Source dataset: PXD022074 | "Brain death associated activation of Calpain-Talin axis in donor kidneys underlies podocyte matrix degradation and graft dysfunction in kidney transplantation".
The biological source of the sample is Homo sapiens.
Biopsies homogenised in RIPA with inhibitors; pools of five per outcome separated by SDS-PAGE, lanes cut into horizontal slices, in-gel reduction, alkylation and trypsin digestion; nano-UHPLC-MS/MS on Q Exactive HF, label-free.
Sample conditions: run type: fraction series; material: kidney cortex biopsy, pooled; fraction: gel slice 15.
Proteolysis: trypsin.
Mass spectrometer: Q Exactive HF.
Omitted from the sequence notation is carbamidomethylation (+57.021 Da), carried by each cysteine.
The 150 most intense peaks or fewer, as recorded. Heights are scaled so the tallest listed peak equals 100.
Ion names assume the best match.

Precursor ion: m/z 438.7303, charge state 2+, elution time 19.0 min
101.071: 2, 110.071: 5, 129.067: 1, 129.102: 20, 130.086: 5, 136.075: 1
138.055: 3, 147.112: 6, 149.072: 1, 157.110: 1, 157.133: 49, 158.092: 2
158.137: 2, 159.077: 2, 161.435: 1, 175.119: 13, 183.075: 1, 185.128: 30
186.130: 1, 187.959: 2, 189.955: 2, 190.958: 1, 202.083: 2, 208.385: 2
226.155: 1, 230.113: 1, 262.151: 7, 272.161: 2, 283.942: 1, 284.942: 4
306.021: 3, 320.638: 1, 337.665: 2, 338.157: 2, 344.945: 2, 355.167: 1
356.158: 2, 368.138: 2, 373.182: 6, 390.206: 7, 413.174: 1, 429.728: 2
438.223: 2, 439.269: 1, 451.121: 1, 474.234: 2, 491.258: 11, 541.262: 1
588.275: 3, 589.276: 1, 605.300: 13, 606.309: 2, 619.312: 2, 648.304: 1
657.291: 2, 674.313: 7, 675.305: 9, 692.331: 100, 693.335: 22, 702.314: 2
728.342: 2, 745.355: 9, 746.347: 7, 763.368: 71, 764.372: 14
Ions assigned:
m/z 175.119: y1
m/z 262.151: y2
m/z 390.206: y3
m/z 491.258: y4
m/z 605.300: y5
m/z 692.331: y6
m/z 763.368: y7
m/z 185.128: b2
m/z 272.161: b3
m/z 158.092: y1-NH3
m/z 373.182: y3-NH3
m/z 474.234: y4-NH3
m/z 588.275: y5-NH3
m/z 675.305: y6-NH3
m/z 337.665: y6-H2O^2
m/z 338.157: y6-NH3^2
m/z 745.355: y7-H2O
m/z 746.347: y7-NH3
m/z 157.133: a2
m/z 429.728: prec-H2O^2
m/z 159.077: internal-AS
m/z 202.083: internal-SN
m/z 230.113: internal-TQ
m/z 101.071: imm Q
m/z 158.137: a2 iso1
m/z 186.130: b2 iso1
m/z 589.276: y5-NH3 iso1
m/z 606.309: y5 iso1
m/z 693.335: y6 iso1
m/z 764.372: y7 iso1
Possible sequences: {"IASNTQSR": 0.99}
Modified residues: none
Formula: C34H61N13O14
Precursor mass error: -0.1 ppm
Matched intensity: 81%
Backbone bonds with an ion: 7 of 7
Species: Homo sapiens